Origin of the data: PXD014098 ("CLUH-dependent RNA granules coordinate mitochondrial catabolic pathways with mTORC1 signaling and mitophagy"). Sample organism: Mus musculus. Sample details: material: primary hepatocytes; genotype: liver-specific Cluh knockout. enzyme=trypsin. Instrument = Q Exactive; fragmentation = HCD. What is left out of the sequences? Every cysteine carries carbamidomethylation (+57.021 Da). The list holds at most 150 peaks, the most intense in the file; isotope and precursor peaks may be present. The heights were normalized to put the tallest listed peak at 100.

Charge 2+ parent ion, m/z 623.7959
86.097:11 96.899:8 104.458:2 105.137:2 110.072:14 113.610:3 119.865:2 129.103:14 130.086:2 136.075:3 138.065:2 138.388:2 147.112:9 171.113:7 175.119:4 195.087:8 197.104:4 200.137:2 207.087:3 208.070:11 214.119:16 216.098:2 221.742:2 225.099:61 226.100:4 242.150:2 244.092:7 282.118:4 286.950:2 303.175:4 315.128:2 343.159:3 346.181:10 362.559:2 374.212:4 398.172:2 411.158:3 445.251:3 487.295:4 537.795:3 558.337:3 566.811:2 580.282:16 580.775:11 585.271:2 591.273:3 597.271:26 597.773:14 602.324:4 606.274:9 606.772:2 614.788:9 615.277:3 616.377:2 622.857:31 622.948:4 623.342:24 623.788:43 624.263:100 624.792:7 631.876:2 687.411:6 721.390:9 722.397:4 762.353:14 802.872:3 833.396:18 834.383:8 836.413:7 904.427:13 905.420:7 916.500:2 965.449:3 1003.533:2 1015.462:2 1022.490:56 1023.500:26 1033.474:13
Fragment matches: 175.119 y1 +R, 346.181 y3 +GN, 445.251 y4 +V, 558.337 y5 +L, 721.390 y6 +Y, 836.413 y7 +D, 965.449 y8 +Q[+0.9840], 1022.490 y9 +G, 580.282 y10^2 +H, 225.099 b2 +SH, 282.118 b3 +G, 411.158 b4 +Q[+0.9840], 207.087 b2-H2O, 197.104 a2, 614.788 precursor-H2O^2, 615.277 precursor-NH3^2, 623.788 precursor^2, 195.087 internal HG, 86.097 imm L/I, 110.072 imm H, 136.075 imm Y, 226.100 b2 iso1, 722.397 y6 iso1, 1023.500 y9 iso1
Interpretation: SHGQ[+0.9840]DYLVGNR (confidence 99%)
Mods: deamidation on Q4; Elemental formula: C52H79N17O19; Calculated monoisotopic mass: 1245.5738 Da; Matched intensity: 41%; Bonds covered: 9 of 10; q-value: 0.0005